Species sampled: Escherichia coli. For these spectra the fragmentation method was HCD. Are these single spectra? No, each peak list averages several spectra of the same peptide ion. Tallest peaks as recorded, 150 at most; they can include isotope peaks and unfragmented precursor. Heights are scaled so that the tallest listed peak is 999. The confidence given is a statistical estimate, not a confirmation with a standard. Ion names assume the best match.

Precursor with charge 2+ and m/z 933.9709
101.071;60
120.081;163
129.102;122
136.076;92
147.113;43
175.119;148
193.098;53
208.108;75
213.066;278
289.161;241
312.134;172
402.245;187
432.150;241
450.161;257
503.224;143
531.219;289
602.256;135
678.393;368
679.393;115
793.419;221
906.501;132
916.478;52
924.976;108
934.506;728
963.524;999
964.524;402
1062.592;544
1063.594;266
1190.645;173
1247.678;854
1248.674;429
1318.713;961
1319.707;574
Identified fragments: immonium Q (101.071) | immonium Y (136.076) | y1 (175.119) | y2 (289.161) | y3 (402.245) | b4-H2O (432.150) | b4 (450.161) | b5-H2O (531.219) | b6-H2O (602.256) | y5 (678.393) | y5 isotope (679.393) | y6 (793.419) | y7 (906.501) | y8 (963.524) | y8 isotope (964.524) | y9 (1062.592) | y9 isotope (1063.594) | y10 (1190.645) | y11 (1247.678) | y11 isotope (1248.674) | y12 (1318.713) | y12 isotope (1319.707)
Top candidate: DSW[Trp->Kynurenin]GVAGQVGLDYLINR [99%]
Elemental formula: C82H127N23O27
Monoisotopic mass: 1865.9272 Da
Matched intensity: 80%
Stretches of unproven order: D1-G4, Y13-L14